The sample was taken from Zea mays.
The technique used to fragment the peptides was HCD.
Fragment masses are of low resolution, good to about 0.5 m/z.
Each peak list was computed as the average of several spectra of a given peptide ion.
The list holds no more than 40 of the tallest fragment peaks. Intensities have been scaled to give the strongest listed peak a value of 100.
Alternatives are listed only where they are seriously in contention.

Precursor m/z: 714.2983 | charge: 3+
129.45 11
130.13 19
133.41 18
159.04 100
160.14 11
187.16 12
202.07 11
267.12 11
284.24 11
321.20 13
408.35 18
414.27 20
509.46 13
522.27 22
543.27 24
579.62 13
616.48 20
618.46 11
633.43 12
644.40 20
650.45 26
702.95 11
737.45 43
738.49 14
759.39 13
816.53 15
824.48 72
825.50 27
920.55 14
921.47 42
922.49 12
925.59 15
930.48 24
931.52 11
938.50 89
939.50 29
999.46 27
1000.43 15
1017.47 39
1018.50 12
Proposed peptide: FEHETN[+0.9840]GNSWNSSQNSSSK
Estimated confidence: 98%
Also possible: n/a
Modifications: deamidation on N6
Chemical formula: C87H125N27O37
Cleavages seen: 14 of 18
Residues the ladder does not order: F1-H3, S17-K19
Marked peaks:
129.45 11 unassigned
130.13 19 unassigned
133.41 18 unassigned
159.04 100 W immonium
160.14 11 unassigned
187.16 12 unassigned
202.07 11 unassigned
267.12 11 unassigned
284.24 11 unassigned
321.20 13 y3
408.35 18 y4
414.27 20 b3
509.46 13 b9^2
522.27 22 y5
543.27 24 b4
579.62 13 unassigned
616.48 20 unassigned
618.46 11 unassigned
633.43 12 y6-17
644.40 20 b5
650.45 26 y6
702.95 11 b12^2
737.45 43 y7
738.49 14 y7 iso1
759.39 13 b6
816.53 15 b7
824.48 72 y8
825.50 27 y8 iso1
920.55 14 y9-18
921.47 42 y9-17
922.49 12 y9-17 iso1
925.59 15 unassigned
930.48 24 b8
931.52 11 b8 iso1
938.50 89 y9
939.50 29 y9 iso1
999.46 27 b9-18
1000.43 15 b9-18 iso1
1017.47 39 b9
1018.50 12 b9 iso1